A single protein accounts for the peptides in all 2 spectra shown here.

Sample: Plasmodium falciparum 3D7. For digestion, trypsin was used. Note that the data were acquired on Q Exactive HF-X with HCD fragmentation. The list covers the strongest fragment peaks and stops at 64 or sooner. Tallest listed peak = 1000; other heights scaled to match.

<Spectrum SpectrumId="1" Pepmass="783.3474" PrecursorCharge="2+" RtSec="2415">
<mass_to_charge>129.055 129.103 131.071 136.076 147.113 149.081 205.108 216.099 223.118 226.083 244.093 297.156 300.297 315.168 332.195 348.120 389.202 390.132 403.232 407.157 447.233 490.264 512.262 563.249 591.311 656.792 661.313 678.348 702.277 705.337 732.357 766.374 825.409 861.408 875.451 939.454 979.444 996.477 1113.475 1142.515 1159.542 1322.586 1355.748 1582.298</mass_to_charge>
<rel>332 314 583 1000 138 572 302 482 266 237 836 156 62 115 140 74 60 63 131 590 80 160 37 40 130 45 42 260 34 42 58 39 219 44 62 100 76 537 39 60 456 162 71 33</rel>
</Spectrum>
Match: NEYYGNFSTSANAK
Assignment confidence: 99%
Assigned peaks:
imm. Y 136.076
b2 244.093
b3 407.157
y10 996.477
a2 216.099
y11 1159.542
y1-18 129.103
y7 678.348
b2-18 226.083
y8 825.409
y5 490.264
y3 332.195
y1 147.113
y4 403.232
y6 591.311
y3-17 315.168
y9 939.454
y10-17 979.444
b3-17 390.132
y11-17 1142.515
y7-17 661.313

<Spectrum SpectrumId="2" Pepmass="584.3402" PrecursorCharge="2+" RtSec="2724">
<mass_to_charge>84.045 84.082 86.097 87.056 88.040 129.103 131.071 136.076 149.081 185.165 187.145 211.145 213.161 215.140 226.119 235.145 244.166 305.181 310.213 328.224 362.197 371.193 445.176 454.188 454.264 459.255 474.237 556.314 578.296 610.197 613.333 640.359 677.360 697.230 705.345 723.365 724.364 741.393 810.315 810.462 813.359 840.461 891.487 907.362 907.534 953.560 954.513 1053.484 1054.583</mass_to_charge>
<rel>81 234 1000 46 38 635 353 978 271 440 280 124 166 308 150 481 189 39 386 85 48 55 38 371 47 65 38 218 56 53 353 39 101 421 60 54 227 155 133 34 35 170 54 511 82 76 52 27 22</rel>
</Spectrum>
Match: LTLVQGPPGTGK
Assignment confidence: 99%
Assigned peaks:
imm. L/I 86.097
y1-18 129.103
b3-18 310.213
y7 613.333
b2 215.140
a2 187.145
imm. K-17 84.082
y8-17 724.364
y6 556.314
y9 840.461
y8 741.393
b3 328.224
imm. Q-17 84.045
y10 953.560
y5 459.255
y8^2 371.193
y8-18 723.365
y4 362.197
y3 305.181
y11 1054.583

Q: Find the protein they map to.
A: Erythrocyte membrane-associated antigen (PF3D7_0703500, Q8IC35).